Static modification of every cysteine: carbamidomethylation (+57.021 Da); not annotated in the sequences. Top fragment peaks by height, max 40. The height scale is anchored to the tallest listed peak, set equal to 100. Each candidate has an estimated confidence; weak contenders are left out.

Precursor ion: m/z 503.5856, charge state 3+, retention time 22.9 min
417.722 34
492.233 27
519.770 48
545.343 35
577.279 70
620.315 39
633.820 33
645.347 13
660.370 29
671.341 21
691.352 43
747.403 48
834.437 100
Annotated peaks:
417.72: y7(2+)
519.77: y9(2+)
545.34: y4
577.28: y10(2+)
633.82: y11(2+)
660.37: y5
747.40: y6
834.44: y7
Matches:
1. NQLDGFSSDERIK (confidence 99%)
Error: +5.5 ppm
Explained intensity: 73%
Precursor neutral mass: 1507.735 Da
Cleavage: one end was not made by the enzyme
Residues the ladder does not order: N1-Q2, G5-F6, E10-K13

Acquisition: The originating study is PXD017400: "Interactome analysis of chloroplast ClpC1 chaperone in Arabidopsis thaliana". The sample was sourced from Arabidopsis thaliana. Recorded for this sample: material: rosette leaf, StrepTactin affinity eluate. For digestion, trypsin was used. Measurements were performed with Q Exactive as the instrument.